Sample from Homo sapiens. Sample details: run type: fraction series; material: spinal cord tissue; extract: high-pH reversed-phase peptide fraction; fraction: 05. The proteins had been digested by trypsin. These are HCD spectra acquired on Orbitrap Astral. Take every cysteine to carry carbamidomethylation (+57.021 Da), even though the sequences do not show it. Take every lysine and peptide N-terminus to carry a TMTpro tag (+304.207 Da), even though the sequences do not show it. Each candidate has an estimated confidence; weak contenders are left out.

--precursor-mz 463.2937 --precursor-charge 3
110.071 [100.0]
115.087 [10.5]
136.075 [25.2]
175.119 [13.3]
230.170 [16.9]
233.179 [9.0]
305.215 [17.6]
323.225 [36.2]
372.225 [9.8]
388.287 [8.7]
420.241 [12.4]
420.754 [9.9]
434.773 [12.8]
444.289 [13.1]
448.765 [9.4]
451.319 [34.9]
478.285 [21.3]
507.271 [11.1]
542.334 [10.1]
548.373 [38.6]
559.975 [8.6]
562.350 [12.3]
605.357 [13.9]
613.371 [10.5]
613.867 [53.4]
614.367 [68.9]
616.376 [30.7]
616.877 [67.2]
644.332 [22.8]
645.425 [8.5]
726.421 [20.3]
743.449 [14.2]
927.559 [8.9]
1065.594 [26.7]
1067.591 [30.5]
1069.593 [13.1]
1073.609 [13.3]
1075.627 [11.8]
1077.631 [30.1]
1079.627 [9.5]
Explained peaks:
  305.215 cleaved tag
  372.225 b5^2
  420.754 b6^2
  451.319 y1
  548.373 y2
  645.425 y3
  726.421 b5-NH3
  743.449 b5
  927.559 y7
Candidates, best first:
1) RPGAGPPK (confidence 99%)
Modified residues: only the fixed ones; Chemical formula: C50[13C]14H108N14[15N]4O15; Monoisotopic mass: 1386.8593 Da; Precursor error: +0.0 ppm; Backbone bonds with an ion: 4 of 7; Observed mass: 1386.859 Da; Order taken from the database: P2-G5